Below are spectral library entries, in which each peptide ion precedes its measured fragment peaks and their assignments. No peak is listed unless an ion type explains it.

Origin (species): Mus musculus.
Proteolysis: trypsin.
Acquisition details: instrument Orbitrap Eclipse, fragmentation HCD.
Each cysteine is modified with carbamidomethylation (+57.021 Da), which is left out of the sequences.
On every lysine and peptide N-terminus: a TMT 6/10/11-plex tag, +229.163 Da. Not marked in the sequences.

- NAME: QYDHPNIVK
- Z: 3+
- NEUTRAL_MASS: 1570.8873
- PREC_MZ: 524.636
| Ion m/z | norm. int. [%] | Annotation |
| ----- | ----- | ----- |
| 230.1701 | 100 | cleaved tag |
| 636.3184 | 88 | b3 |
| 376.2757 | 74 | y1 |
| 110.0714 | 61 | imm(H) |
| 475.3438 | 44 | y2 |
| 212.1029 | 31 | int PN |
| 358.2287 | 23 | b1 |
| 773.3773 | 17 | b4 |
| 200.1393 | 16 | int NI-CO |
| 588.4277 | 15 | y3 |
| 702.4705 | 14 | y4 |
| 745.3825 | 14 | a4 |
| 521.2917 | 8 | b2 |
| 330.2339 | 8 | a1 |
| 387.1925 | 8 | b4++ |
| 184.1080 | 7 | int PN-CO |
| 799.5233 | 7 | y5 |
| 325.1869 | 7 | int PNI |
| 492.7403 | 6 | b6++ |
| 493.2967 | 5 | a2 |
| 136.0758 | 5 | imm(Y) |
| 228.1342 | 4 | int NI |
END
Est. probability: 99%

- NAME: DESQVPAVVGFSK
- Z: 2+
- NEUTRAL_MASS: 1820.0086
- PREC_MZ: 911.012
| Ion m/z | norm. int. [%] | Annotation |
| ----- | ----- | ----- |
| 230.1700 | 100 | cleaved tag |
| 689.3296 | 30 | b4 |
| 376.2754 | 25 | y1 |
| 345.1969 | 18 | b1 |
| 661.3347 | 16 | a4 |
| 561.2713 | 13 | b3 |
| 474.2393 | 13 | b2 |
| 788.3980 | 9 | b5 |
| 667.3972 | 9 | y4 |
| 268.1653 | 8 | int VPA |
| 463.3073 | 8 | y2 |
| 446.2443 | 7 | a2 |
| 760.4032 | 6 | a5 |
| 120.0807 | 5 | imm(F) |
| 671.3189 | 5 | b4-H2O |
| 1033.6218 | 5 | y8 |
| 533.2766 | 5 | a3 |
| 766.4654 | 4 | y5 |
| 543.2601 | 3 | b3-H2O |
| 610.3758 | 3 | y3 |
| 957.4916 | 2 | b7 13C |
| 956.4873 | 2 | b7 |
| 865.5331 | 2 | y6 |
END
Est. probability: 99%